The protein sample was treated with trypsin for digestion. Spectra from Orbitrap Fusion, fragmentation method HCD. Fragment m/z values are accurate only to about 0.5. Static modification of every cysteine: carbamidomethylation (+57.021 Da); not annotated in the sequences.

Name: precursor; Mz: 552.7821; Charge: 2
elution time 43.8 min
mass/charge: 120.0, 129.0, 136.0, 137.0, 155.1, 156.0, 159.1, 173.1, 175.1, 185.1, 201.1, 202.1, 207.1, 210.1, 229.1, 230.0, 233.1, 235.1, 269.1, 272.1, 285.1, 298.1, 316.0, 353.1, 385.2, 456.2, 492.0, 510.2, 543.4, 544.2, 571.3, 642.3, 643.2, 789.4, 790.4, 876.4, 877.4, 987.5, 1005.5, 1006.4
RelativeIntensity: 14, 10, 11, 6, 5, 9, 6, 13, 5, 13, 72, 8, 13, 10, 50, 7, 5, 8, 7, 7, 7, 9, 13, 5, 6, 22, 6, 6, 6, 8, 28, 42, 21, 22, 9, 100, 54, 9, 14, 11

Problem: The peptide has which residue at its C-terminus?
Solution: The residue is arginine (R).

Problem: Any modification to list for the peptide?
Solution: Yes, namely a heavy SILAC label on R10.

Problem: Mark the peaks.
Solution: immonium F (120.0) | y_1 (185.1) | a_2 (201.1) | b_2 (229.1) | y_2 (272.1) | b_3-H2O (298.1) | b_3 (316.0) | y_3 (385.2) | y_4 (456.2) | y_5 (571.3) | y_6 (642.3) | y_6 M+1 (643.2) | y_7 (789.4) | y_7 M+1 (790.4) | y_8 (876.4) | y_8 M+1 (877.4) | y_9-H2O (987.5) | y_9 (1005.5) | y_9 M+1 (1006.4)

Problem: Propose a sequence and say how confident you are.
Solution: VESFADALSR[+10.0083] (99%)

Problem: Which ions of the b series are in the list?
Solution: b2 and b3.

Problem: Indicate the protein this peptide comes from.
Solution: Protein SNQ2 (SNQ2, P32568), residues 78 to 87.